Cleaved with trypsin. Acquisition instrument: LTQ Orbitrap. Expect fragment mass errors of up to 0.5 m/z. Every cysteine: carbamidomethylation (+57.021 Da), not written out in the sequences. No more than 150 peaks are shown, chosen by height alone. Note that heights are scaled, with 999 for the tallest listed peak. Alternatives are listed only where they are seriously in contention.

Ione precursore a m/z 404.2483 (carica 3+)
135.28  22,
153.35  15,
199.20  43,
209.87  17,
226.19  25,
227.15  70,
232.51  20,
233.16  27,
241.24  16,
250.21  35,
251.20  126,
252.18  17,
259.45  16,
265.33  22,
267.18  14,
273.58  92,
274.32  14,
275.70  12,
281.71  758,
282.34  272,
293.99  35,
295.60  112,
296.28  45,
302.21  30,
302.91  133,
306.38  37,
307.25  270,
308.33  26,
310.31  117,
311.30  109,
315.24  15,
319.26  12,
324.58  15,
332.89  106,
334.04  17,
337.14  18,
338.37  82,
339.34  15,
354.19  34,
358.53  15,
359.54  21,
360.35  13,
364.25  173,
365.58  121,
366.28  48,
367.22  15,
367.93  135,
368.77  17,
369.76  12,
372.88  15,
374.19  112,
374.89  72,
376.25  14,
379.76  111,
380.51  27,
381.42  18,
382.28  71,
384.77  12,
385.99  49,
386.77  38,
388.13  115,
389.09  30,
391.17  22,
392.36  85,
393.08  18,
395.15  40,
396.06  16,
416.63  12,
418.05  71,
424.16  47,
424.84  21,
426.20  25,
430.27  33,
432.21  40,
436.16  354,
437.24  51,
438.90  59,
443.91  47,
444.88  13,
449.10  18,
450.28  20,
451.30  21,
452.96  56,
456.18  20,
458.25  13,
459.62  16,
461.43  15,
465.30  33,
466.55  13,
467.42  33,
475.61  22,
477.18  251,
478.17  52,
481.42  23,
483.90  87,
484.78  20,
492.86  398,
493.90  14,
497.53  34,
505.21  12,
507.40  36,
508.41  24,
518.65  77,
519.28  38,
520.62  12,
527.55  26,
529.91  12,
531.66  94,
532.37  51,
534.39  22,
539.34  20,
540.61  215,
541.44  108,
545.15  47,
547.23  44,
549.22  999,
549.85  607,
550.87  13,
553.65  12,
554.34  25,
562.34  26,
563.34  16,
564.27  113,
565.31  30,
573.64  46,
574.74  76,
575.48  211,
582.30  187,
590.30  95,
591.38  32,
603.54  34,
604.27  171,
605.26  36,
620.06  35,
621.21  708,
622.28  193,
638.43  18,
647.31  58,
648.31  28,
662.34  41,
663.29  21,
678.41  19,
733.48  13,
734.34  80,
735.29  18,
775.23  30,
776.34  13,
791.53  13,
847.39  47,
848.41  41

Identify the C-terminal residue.
Lysine, symbol K.

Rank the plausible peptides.
ILHLLGQEGPK[Label:13C(6)] [confident, 99%]

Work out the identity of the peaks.
227.15 b2; 250.21 y2; 295.60 b5^2; 307.25 y3; 364.25 b3; 367.93 y7^2; 388.13 b7^2; 436.16 y4; 437.24 y4 M+1; 477.18 b4; 478.17 b4 M+1; 483.90 y9-H2O^2; 492.86 y9^2; 549.22 y10^2; 564.27 y5; 565.31 y5 M+1; 590.30 b5; 591.38 b5 M+1; 604.27 y6-NH3; 605.26 y6-NH3 M+1; 621.21 y6; 622.28 y6 M+1; 647.31 b6; 648.31 b6 M+1; 734.34 y7; 735.29 y7 M+1; 847.39 y8

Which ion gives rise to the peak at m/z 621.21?
You are looking at y6 at m/z 621.21, which corresponds to the last 6 residues (GQEGPK), charge 1+.

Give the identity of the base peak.
The ion observed at m/z 549.22 is y10^2. It represents the last 10 residues (LHLLGQEGPK), charge 2+.